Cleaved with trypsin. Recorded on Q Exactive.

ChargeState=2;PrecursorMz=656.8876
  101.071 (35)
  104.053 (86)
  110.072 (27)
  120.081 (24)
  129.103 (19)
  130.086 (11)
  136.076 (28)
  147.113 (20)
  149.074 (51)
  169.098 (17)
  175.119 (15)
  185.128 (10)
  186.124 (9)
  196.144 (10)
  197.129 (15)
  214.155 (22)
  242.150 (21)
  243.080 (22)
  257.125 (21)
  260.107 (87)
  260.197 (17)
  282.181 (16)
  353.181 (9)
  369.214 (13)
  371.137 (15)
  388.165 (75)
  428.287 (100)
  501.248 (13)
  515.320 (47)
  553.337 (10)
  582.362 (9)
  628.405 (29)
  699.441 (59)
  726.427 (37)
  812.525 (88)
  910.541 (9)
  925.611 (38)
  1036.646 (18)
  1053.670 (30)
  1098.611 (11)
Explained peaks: 147.11 -> y1, 260.20 -> y2, 428.29 -> y4, 515.32 -> y5, 628.41 -> y6, 699.44 -> y7, 812.53 -> y8, 925.61 -> y9, 1053.67 -> y10, 260.11 -> b2, 388.17 -> b3, 501.25 -> b4, 129.10 -> y1-H2O, 130.09 -> y1-NH3, 1036.65 -> y10-NH3, 582.36 -> y11-H2O^2, 243.08 -> b2-NH3, 371.14 -> b3-NH3, 169.10 -> int PA, 185.13 -> int LA, 214.16 -> int QI-CO, 242.15 -> int QI, 257.13 -> int QQ, 282.18 -> int PAL, 369.21 -> int ALSP, 101.07 -> immonium Q, 104.05 -> immonium M
Best hit: MQQILALSPALK
Posterior probability: 99%
Competing matches: none
Modifications: none
Molecular formula: C59H105N15O16S
Intensity explained: 79%
Bond coverage: 9 of 11
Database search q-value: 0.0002
Stretches of unproven order: M1-Q2, P9-A10